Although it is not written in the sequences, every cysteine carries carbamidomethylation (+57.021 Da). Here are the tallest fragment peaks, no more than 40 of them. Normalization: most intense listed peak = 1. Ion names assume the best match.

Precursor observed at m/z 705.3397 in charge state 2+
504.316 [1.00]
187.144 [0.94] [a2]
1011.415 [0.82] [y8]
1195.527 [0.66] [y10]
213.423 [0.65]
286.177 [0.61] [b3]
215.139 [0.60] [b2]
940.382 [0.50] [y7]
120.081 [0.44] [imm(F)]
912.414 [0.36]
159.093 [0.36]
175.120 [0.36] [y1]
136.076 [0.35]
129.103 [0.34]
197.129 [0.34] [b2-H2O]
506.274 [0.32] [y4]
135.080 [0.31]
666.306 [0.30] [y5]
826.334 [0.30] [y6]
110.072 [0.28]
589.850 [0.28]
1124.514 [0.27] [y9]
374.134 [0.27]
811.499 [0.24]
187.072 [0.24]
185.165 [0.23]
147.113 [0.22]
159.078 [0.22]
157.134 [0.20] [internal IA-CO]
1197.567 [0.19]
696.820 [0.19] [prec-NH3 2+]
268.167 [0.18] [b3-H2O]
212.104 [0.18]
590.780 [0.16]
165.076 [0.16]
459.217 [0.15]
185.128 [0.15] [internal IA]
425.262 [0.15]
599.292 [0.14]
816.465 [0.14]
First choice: TIALANCCPSFR
Assignment confidence: 0.99
PTMs: only the fixed ones
Elemental formula: C59H96N18O18S2
Theoretical neutral mass: 1408.6591 Da
Protein match: Exocyst complex component 3-like protein 2 isoform X1 (exoc3l2b, A0A8M9Q5H9)
Neutral mass: 1408.665 Da

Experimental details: Biological source: Danio rerio. Sample conditions: material: gastrointestinal tract. The digesting enzyme was trypsin. Instrument and fragmentation method: Q Exactive HF, HCD.